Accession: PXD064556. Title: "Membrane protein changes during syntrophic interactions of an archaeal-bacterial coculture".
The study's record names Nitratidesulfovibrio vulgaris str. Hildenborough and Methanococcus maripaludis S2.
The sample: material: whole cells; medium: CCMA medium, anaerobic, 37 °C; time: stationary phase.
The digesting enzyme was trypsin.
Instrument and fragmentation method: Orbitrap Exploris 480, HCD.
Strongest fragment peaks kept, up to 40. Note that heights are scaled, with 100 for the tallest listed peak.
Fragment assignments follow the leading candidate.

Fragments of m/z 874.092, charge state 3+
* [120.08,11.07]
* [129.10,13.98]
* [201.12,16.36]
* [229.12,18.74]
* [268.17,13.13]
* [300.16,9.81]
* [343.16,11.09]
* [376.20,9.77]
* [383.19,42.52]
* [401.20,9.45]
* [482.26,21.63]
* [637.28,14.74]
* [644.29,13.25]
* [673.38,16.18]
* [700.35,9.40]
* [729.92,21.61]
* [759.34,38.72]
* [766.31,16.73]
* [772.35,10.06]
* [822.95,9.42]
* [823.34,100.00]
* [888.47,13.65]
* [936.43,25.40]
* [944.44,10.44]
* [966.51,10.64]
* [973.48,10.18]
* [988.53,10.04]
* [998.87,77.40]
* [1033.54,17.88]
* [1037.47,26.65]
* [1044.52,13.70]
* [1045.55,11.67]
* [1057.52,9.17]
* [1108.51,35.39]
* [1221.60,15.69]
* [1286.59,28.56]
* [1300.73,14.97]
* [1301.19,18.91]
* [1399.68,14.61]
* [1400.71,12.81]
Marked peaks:
mz,ion
376.20,y4
637.28,y6 +NM[Oxidation]
766.31,y7 +E
823.34,y8 +G
936.43,y9 +L
1037.47,y10 +T
1108.51,y11 +A
1221.60,y12 +I
644.29,b7
772.35,b8 +Q
944.44,b10 +TA
1057.52,b11 +I
1286.59,b13 +ND
1399.68,b14 +I
759.34,y8-CH4SO
973.48,y10-CH4SO
1044.52,y11-CH4SO
201.12,LD-CO internal
229.12,LD internal
300.16,ALD internal
343.16,IND internal
401.20,TLGE internal
Candidate peptides:
#1 GALDESAQTAINDIIATLGENM[Oxidation]GSGR	99%
Modified residues: oxidation on M22; Theoretical neutral mass: 2619.2446 Da; Intensity explained: 57%; Cleavages seen: 13 of 25; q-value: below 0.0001; Source protein: Elongation factor Ts (tsf, Q72DQ6); Protein positions: 105-130; Species: Nitratidesulfovibrio vulgaris; Order not fixed by the main ion series: G1-A7, T9-A10, N12-D13, N21-M22, G23-R26